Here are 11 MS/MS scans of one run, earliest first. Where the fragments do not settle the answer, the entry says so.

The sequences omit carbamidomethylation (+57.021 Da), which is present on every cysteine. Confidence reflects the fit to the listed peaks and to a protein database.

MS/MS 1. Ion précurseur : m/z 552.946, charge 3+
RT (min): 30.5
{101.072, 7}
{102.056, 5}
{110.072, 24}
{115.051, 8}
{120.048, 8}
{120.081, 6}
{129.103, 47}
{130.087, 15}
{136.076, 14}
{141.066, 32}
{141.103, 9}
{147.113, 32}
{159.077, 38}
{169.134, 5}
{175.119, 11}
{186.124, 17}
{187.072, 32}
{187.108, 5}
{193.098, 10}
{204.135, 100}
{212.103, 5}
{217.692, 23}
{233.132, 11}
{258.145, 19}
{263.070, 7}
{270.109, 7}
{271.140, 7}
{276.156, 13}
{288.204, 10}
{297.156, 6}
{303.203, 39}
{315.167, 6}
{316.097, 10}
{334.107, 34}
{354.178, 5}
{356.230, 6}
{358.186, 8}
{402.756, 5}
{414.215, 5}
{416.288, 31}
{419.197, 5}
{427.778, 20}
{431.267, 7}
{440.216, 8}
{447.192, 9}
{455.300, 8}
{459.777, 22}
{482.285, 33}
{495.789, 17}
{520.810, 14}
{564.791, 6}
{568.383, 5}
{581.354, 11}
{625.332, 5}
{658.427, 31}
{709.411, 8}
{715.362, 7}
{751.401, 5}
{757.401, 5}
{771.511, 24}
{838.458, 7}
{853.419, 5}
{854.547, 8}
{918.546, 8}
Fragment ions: 101.072 = Imm-Q, 102.056 = Imm-E, 110.072 = Imm-H, 159.077 = a2, 175.119 = y1, 187.072 = b2, 233.132 = y4-NH3(2+), 270.109 = b3-CH4SO, 288.204 = y2, 316.097 = b3-H2O, 334.107 = b3, 419.197 = a4, 447.192 = b4, 482.285 = y4, 581.354 = y5, 709.411 = y6, 838.458 = y7
Likeliest peptide: ADM(ox)LEK(gg)EQVGHIR picked at isotope +1
Confidence: 99%
Modified residues: oxidation on M3 and a diglycine remnant of ubiquitin on K6; Chemical formula: C68H114N22O24S; Cleavages seen: 9 of 12; Species: Homo sapiens; Residues whose order the peaks leave open: A1-D2, E5-K6, G10-H11

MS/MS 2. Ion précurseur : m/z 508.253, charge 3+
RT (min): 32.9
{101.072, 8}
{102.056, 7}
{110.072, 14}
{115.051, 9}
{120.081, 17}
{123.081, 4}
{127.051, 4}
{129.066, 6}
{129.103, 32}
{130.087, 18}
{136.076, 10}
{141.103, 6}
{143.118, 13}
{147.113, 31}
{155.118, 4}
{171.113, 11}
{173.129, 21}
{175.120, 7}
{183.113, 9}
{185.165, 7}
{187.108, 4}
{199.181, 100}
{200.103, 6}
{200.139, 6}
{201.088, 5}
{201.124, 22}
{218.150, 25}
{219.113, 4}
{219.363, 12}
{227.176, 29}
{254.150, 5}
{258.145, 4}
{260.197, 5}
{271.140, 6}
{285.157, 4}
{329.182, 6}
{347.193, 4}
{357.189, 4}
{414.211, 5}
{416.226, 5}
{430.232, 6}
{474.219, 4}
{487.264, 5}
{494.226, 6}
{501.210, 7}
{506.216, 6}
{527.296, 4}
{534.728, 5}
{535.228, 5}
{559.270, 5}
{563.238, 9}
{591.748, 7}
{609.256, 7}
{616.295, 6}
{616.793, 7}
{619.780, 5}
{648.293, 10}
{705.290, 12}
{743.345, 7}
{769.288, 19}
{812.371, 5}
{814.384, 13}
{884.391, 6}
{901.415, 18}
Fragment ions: 102.056 = Imm-E, 129.103 = y1-H2O, 130.087 = y1-NH3, 143.118 = int LG-CO, 147.113 = y1, 171.113 = int LG, 199.181 = a2, 200.139 = y2-H2O, 201.088 = int EA, 201.124 = y2-NH3, 218.150 = y2, 227.176 = b2, 285.157 = int LGN, 329.182 = y3-H2O, 347.193 = y3, 357.189 = int NK(gg), 414.211 = int GNK(gg), 430.232 = y4-CH4SO, 474.219 = y7-CH4SO(2+), 494.226 = y4, 506.216 = y7(2+), 527.296 = int LGNK(gg), 563.238 = y8(2+), 591.748 = y9(2+), 609.256 = y5, 616.295 = y10-CH4SO(2+), 616.793 = y10-CH4SO(2+) 13C, 648.293 = y10(2+), 705.290 = y6-CH4SO, 769.288 = y6
Likeliest peptide: LLLGNK(gg)CDM(ox)EAK picked at isotope +1
Confidence: 99%
Modified residues: a diglycine remnant of ubiquitin on K6 and oxidation on M9; Chemical formula: C62H108N18O22S2; Cleavages seen: 10 of 11; Species: Homo sapiens; Residues whose order the peaks leave open: none

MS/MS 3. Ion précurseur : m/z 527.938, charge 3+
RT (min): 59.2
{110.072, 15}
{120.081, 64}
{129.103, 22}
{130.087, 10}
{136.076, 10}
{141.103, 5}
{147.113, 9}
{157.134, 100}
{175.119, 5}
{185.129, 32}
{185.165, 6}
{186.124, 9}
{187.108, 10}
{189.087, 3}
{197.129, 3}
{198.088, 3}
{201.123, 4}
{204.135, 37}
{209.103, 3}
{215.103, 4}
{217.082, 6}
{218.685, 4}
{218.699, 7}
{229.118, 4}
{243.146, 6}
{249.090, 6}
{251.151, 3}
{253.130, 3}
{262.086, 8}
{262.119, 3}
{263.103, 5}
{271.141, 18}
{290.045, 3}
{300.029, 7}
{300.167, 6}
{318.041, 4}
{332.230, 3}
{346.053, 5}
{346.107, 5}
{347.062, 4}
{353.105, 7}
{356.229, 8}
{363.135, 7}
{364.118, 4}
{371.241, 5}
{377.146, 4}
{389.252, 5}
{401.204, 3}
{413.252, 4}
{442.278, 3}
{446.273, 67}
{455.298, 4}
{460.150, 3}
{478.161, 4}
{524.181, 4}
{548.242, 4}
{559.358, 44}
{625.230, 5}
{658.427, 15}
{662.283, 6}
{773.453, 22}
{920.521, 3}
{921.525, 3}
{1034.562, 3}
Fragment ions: 120.081 = Imm-F, 129.103 = y1-H2O, 130.087 = y1-NH3, 147.113 = y1, 157.134 = a2, 185.129 = b2, 186.124 = y2-H2O, 187.108 = y2-NH3, 189.087 = int DT-CO, 201.123 = int LD-CO, 204.135 = y2, 215.103 = int DV, 217.082 = int DT, 229.118 = int LD, 249.090 = int TM(ox), 262.086 = int M(ox)N, 262.119 = int NF, 263.103 = int FD, 300.167 = int K(gg)G, 346.107 = int DTM(ox)-H2O, 356.229 = int IK(gg), 363.135 = int TM(ox)N, 364.118 = int DTM(ox), 377.146 = int NFD, 401.204 = b4, 413.252 = int IK(gg)G, 446.273 = y3, 455.298 = int VIK(gg), 478.161 = int DTM(ox)N, 524.181 = int M(ox)NFD, 548.242 = b5, 559.358 = y4, 658.427 = y5, 662.283 = b6, 773.453 = y6, 920.521 = y7, 921.525 = y7 13C, 1034.562 = y8
Likeliest peptide: ALDTM(ox)NFDVIK(gg)GK
Confidence: 99%
Modified residues: oxidation on M5 and a diglycine remnant of ubiquitin on K11; Chemical formula: C68H112N18O23S; Cleavages seen: 10 of 12; Residues whose order the peaks leave open: A1-L2, D3-T4

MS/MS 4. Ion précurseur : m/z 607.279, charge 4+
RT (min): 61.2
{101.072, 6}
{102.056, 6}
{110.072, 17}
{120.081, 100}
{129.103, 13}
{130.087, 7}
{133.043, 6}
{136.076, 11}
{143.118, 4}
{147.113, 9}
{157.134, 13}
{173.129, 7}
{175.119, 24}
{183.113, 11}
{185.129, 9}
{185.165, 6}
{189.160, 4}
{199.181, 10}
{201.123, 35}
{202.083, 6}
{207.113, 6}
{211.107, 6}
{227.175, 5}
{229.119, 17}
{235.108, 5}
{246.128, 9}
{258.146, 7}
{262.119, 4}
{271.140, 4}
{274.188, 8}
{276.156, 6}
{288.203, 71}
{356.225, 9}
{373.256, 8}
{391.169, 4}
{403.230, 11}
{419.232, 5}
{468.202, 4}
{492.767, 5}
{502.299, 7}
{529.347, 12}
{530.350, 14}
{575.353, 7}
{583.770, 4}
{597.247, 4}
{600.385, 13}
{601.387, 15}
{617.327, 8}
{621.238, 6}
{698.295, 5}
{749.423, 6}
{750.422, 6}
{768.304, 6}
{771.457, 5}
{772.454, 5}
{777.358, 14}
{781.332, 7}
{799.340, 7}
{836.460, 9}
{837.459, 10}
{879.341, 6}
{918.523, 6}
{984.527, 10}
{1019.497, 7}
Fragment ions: 102.056 = Imm-E, 110.072 = Imm-H, 120.081 = Imm-F, 133.043 = a1, 173.129 = int SI-CO, 175.119 = y1, 183.113 = int SI-H2O, 201.123 = int SI, 202.083 = int NS, 229.119 = int DI, 262.119 = int FN, 288.203 = y2, 391.169 = b7-H2O(2+), 403.230 = y3, 468.202 = b4, 502.299 = y4, 583.770 = y8(2+), 597.247 = b5, 617.327 = y5, 698.295 = b6, 777.358 = y6, 781.332 = b7-H2O, 799.340 = b7, 1019.497 = y7
Likeliest peptide: CGIHETTFNSIM(ox)K(gg)CDVDIR
Confidence: 99%
Modified residues: oxidation on M12 and a diglycine remnant of ubiquitin on K13; Chemical formula: C99H160N30O35S3; Cleavages seen: 12 of 18; Specificity: one end was not made by the enzyme; Residues whose order the peaks leave open: C1-H4, F8-I11

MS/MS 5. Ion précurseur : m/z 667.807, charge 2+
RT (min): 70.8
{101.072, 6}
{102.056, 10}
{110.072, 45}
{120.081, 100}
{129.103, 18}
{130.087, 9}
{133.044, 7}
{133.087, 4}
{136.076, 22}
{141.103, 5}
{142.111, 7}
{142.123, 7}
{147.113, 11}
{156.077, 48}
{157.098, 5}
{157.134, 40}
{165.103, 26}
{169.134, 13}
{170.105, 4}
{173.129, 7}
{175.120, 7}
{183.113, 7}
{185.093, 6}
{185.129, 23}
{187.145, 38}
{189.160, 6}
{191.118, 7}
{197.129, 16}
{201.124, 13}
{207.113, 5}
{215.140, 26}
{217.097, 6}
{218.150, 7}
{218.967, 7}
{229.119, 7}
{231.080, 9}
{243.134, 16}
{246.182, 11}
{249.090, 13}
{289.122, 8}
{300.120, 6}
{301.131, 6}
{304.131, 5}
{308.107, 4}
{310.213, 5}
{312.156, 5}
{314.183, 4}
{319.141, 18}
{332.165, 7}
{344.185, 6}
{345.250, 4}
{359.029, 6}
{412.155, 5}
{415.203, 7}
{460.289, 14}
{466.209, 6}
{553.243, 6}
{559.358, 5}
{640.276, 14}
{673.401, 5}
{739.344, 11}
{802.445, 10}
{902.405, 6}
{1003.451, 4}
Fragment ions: 110.072 = Imm-H, 120.081 = Imm-F, 136.076 = Imm-Y, 156.077 = y1, 157.134 = a2, 185.129 = b2, 231.080 = int M(ox)T-H2O, 249.090 = int M(ox)T, 301.131 = y2-H2O, 319.141 = y2, 332.165 = b3, 412.155 = int M(ox)TY, 415.203 = b4-H2O, 466.209 = y3, 553.243 = y4, 640.276 = y5, 739.344 = y6, 902.405 = y7, 1003.451 = y8
Likeliest peptide: AIM(ox)TYVSSFYH
Confidence: 99%
Modified residues: oxidation on M3; Chemical formula: C62H87N13O18S; Cleavages seen: 9 of 10; Specificity: one end was not made by the enzyme; Residues whose order the peaks leave open: A1-I2

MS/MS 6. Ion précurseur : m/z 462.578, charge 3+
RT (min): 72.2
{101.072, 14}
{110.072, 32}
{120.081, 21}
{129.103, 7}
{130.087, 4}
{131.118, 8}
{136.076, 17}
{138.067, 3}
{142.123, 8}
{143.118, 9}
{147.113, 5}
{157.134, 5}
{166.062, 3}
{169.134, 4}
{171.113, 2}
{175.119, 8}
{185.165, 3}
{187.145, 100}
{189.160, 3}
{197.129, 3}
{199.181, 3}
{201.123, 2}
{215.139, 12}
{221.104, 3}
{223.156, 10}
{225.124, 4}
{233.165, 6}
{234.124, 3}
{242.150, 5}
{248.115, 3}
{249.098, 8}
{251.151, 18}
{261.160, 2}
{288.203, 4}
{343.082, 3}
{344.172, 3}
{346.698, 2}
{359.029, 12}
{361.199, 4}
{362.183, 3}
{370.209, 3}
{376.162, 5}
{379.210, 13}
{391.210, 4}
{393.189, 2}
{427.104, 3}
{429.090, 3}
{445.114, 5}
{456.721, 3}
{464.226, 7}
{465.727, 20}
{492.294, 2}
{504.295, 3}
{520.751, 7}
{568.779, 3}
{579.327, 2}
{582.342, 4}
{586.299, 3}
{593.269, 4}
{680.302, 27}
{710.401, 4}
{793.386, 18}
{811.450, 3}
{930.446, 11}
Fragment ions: 101.072 = Imm-Q, 110.072 = Imm-H, 175.119 = y1, 187.145 = a2, 197.129 = b2-H2O, 201.123 = int LS, 215.139 = b2, 223.156 = int HL-CO, 242.150 = int LQ, 251.151 = int HL, 376.162 = y2-NH3, 379.210 = int LQH, 393.189 = y2, 456.721 = y7-H2O(2+), 464.226 = y3, 465.727 = y7(2+), 492.294 = int ILQH, 520.751 = y8-H2O(2+), 586.299 = y9(2+), 593.269 = y4, 680.302 = y5, 793.386 = y6, 930.446 = y7
Likeliest peptide: TILQHLSEAW(diox)R
Confidence: 85%
Modified residues: dioxidation on W10; Chemical formula: C61H96N18O19; Cleavages seen: 8 of 10; Species: Homo sapiens; Residues whose order the peaks leave open: T1-I2, L3-Q4

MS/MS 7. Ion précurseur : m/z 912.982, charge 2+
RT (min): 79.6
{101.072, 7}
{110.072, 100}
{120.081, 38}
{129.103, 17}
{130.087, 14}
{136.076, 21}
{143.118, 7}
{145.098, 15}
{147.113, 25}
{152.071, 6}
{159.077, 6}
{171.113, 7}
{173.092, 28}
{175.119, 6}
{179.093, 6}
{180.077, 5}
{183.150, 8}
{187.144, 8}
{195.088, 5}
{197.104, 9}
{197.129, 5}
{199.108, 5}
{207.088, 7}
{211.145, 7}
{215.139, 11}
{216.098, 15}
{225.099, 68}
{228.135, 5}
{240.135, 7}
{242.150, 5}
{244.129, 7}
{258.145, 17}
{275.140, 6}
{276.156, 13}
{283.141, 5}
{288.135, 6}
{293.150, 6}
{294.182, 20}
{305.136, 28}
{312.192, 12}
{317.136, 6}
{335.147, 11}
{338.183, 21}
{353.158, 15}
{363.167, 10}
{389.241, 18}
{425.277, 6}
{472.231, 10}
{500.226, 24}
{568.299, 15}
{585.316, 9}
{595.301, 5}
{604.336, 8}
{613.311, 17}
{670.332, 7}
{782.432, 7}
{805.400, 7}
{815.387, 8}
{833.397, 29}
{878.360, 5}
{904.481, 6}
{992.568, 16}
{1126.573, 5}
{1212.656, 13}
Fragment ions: no assignments
Likeliest peptide: no confident match

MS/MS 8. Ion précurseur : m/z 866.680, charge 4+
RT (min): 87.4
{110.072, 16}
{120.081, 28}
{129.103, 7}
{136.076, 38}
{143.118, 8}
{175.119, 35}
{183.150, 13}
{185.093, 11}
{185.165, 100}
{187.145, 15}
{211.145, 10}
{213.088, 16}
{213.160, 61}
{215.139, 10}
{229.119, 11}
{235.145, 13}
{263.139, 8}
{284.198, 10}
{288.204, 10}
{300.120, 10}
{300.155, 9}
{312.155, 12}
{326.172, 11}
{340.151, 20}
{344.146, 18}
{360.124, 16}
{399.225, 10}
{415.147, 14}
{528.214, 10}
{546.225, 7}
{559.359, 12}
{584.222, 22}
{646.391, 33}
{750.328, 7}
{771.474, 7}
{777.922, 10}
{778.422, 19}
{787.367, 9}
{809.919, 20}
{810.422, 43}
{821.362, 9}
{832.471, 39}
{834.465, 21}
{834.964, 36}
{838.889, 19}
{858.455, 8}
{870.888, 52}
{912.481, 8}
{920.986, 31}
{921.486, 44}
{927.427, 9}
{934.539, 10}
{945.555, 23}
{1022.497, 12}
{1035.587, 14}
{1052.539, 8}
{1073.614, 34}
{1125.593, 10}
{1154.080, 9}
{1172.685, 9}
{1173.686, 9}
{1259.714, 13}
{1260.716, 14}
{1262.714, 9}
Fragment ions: 110.072 = Imm-H, 120.081 = Imm-F, 136.076 = Imm-Y, 175.119 = y1, 185.165 = a2, 213.160 = b2, 284.198 = b3, 300.120 = int DPS, 300.155 = int LAD, 399.225 = b4, 415.147 = int DPSD, 771.474 = y6, 920.986 = y15(2+), 921.486 = y15(2+) 13C, 934.539 = y7, 1035.587 = y8, 1154.080 = y19(2+), 1262.714 = y10
Likeliest peptide: VLADPSDDTK(gg)GFFDPNTHENLTYLQLLER picked at isotope +1
Confidence: 90%
Modified residues: a diglycine remnant of ubiquitin on K10; Chemical formula: C153H232N40O52; Cleavages seen: 10 of 28; Species: Homo sapiens; Residues whose order the peaks leave open: V1-L2, P5-K10, G11-D14, P15-E19, N20-L21, L24-E28

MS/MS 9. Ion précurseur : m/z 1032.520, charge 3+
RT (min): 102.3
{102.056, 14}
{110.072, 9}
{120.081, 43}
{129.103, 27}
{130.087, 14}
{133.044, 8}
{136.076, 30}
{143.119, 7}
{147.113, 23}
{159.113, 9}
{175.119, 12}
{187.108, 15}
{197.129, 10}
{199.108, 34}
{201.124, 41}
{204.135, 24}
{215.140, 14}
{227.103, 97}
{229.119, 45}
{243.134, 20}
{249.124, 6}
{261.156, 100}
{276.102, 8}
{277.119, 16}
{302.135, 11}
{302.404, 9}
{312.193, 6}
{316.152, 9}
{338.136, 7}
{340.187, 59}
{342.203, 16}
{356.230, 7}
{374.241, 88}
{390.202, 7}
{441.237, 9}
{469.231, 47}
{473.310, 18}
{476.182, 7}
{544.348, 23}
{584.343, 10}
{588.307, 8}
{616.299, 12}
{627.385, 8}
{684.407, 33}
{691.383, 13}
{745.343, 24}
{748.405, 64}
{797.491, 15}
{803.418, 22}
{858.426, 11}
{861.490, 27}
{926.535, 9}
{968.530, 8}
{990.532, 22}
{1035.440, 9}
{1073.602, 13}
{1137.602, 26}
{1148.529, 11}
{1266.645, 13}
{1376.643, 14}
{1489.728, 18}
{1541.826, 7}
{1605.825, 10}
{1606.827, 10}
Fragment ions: 102.056 = Imm-E, 120.081 = Imm-F, 129.103 = y1-H2O, 130.087 = y1-NH3, 133.044 = Imm-C(cam), 147.113 = y1, 187.108 = y2-NH3, 199.108 = int PE-CO, 201.124 = a2, 204.135 = y2, 215.140 = int EI-CO, 227.103 = int PE, 229.119 = b2, 243.134 = int EI, 249.124 = int EF-CO, 261.156 = y3, 276.102 = int GM(ox)A, 277.119 = int EF, 316.152 = int SVE, 340.187 = int EIP, 342.203 = b3, 356.230 = y4-H2O, 374.241 = y4, 390.202 = int LEF, 469.231 = int EIPE, 473.310 = y5, 476.182 = int CSVE, 544.348 = y6, 584.343 = b4, 616.299 = int PELEF, 627.385 = y7-CH4SO, 684.407 = y8-CH4SO, 691.383 = y7, 745.343 = int PELEFE, 748.405 = y8, 797.491 = y9-CH4SO, 803.418 = y15(2+), 861.490 = y9, 926.535 = y10-CH4SO, 990.532 = y10, 1073.602 = y11-CH4SO, 1137.602 = y11, 1148.529 = b9, 1266.645 = y12, 1376.643 = b11, 1489.728 = b12, 1541.826 = y15-CH4SO, 1605.825 = y15, 1606.827 = y15 13C
Likeliest peptide: DLLK(gg)SETCSVEIPELEFELGM(ox)AVLGGK picked at isotope +1
Confidence: 99%
Modified residues: a diglycine remnant of ubiquitin on K4 and oxidation on M21; Chemical formula: C134H220N32O47S2; Cleavages seen: 18 of 26; Species: Homo sapiens; Residues whose order the peaks leave open: D1-L2, S5-S9, V10-E11, P13-L15

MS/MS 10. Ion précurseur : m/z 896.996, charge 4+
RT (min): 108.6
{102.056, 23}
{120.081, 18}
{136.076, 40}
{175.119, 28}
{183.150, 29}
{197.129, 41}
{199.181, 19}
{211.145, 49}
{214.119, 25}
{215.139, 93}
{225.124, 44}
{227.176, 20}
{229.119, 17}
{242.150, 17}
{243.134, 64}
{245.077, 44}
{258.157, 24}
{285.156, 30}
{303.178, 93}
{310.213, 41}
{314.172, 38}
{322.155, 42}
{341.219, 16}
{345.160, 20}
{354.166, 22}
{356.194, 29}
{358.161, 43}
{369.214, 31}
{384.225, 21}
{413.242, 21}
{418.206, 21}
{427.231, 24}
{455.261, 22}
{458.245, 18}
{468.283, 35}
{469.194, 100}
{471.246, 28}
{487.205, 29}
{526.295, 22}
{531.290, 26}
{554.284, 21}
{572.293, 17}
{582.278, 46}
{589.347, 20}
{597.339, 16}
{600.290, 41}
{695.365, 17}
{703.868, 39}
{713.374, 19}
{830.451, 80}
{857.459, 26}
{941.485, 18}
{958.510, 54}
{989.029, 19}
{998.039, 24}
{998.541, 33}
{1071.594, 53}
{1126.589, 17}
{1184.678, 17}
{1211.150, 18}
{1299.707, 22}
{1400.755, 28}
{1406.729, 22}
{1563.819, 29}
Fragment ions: 120.081 = Imm-F, 175.119 = y1, 258.157 = y2-CH4SO, 322.155 = y2, 341.219 = a4, 369.214 = b4, 468.283 = b5, 703.868 = y12(2+), 857.459 = y7, 989.029 = y17-H2O(2+), 998.039 = y17(2+), 998.541 = y17(2+) 13C, 1211.150 = y22(2+), 1406.729 = y12
Likeliest peptide: ASPLVVAAAAAAAVAAQGVPQHLLPPFHAPLPIDM(ox)R picked at isotope +1
Confidence: 60%

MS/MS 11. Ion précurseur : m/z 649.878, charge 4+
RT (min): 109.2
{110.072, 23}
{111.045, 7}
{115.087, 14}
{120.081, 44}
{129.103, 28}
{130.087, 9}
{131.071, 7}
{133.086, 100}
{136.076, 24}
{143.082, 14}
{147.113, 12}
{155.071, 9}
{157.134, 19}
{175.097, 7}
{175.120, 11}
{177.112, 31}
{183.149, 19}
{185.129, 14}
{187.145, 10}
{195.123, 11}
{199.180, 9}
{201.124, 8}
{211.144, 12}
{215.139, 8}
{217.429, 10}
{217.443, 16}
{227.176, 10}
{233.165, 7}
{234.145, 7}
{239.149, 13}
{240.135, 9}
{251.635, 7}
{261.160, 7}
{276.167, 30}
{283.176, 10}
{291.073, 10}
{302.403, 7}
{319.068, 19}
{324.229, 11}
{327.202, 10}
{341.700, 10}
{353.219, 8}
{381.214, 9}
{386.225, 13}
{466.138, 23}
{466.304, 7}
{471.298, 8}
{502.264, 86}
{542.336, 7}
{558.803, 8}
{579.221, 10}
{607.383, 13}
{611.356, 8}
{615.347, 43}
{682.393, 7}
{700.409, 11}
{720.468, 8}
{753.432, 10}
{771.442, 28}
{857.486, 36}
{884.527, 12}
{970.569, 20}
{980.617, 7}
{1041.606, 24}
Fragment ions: 115.087 = a2, 120.081 = Imm-F, 143.082 = b2, 175.120 = y1, 240.135 = b3, 251.635 = y4(2+), 276.167 = y2, 324.229 = int PIL, 327.202 = int AALA, 353.219 = b4, 466.304 = b5, 471.298 = int PILF, 502.264 = y4, 542.336 = int PILFA, 615.347 = y5, 753.432 = b8-H2O, 771.442 = b8, 857.486 = y6, 970.569 = y7, 1041.606 = y8
Likeliest peptide: AAPILFASAALALGSSLALK(gg)LPETR picked at isotope +1
Confidence: 98%
Modified residues: a diglycine remnant of ubiquitin on K20; Chemical formula: C118H199N31O34; Cleavages seen: 12 of 24; Species: Homo sapiens; Residues whose order the peaks leave open: F6-S8, A9-L17, P22-E23

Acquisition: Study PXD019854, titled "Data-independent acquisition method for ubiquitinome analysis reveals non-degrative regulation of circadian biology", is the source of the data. The sample was prepared from Homo sapiens. Conditions of this sample: strain: U2OS; material: cells; treatment: MG132 (proteasome inhibitor); dose: 10 µM; time: 4 h; medium: DMEM with 10% fetal bovine serum; extract: diGly (K-ε-GG) antibody enrichment; fraction: pool P1. Proteolysis was carried out with trypsin. Note that the data were acquired on Q Exactive with HCD fragmentation.